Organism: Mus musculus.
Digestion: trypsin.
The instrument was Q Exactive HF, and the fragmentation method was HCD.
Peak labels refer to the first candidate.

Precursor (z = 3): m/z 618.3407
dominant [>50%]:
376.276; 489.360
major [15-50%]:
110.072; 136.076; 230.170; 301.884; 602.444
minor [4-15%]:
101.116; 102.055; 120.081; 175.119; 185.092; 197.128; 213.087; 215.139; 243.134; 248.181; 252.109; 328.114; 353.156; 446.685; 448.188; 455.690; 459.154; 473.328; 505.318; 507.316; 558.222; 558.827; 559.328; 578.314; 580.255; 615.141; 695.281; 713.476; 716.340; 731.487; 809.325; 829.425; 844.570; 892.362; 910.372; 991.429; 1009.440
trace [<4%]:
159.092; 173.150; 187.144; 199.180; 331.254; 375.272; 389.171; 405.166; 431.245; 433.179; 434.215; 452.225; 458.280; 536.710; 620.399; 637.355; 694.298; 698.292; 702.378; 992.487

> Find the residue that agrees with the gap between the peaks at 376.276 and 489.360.
The residue matching the gap of 113.084 is leucine or isoleucine (L/I), residue mass 113.084.

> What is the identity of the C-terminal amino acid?
Lysine, written K.

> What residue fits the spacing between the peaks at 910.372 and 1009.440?
The gap equals 99.068 and corresponds to valine (V), which has a residue mass of 99.068.

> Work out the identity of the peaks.
102.06 immonium E; 110.07 immonium H; 185.09 a2; 213.09 b2; 215.14 int LE-CO; 230.17 intact tag; 243.13 int LE; 252.11 int HN; 328.11 b3; 353.16 int HNT; 376.28 y1; 405.17 b7 2+; 446.69 b8-H2O 2+; 452.23 int VHNT; 455.69 b8 2+; 459.15 b4; 489.36 y2; 558.22 b5; 580.26 int PDMVH; 602.44 y3; 694.30 int PDMVHN; 695.28 b6; 713.48 y4-H2O; 731.49 y4; 809.33 b7; 844.57 y5; 892.36 b8-H2O; 910.37 b8; 991.43 b9-H2O; 1009.44 b9

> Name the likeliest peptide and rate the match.
1. DPDMVHNTVLELIK(+229.16): high

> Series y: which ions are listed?
y1, y2, y3, y4 and y5.

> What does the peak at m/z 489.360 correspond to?
The signal at m/z 489.360 is annotated y2: the last 2 residues (IK), charge 1+.